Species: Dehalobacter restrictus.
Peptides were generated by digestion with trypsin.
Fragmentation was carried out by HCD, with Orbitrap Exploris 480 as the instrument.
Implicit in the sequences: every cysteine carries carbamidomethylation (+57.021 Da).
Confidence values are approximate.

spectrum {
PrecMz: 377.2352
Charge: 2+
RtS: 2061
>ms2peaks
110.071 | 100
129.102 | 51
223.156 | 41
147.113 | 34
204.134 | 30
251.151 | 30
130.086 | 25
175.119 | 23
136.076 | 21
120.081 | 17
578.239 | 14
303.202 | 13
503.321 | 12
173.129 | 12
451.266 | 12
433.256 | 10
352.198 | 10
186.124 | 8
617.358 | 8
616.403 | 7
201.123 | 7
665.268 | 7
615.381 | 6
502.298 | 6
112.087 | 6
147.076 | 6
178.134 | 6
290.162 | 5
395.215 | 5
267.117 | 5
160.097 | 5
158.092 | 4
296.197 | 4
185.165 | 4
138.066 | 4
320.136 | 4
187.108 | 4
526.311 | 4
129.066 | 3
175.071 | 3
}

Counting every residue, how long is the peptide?
A total of 7 residues.

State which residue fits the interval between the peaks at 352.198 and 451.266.
Between the peaks lies a gap of 99.068, matching valine (V), for which the residue mass is 99.068.

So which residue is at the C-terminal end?
Lysine, symbol K.

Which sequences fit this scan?
HITVVGK
Confidence: 99%

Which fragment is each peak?
147.113: y1, 204.134: y2, 303.202: y3, 503.321: y5, 616.403: y6, 251.151: b2, 352.198: b3, 451.266: b4, 129.102: y1-H2O, 130.086: y1-NH3, 186.124: y2-H2O, 187.108: y2-NH3, 433.256: b4-H2O, 223.156: a2, 173.129: int(TV-CO), 201.123: int(TV), 110.071: imm. H

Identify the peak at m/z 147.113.
Identity of m/z 147.113: y1 - the last residue (K), charge 1+.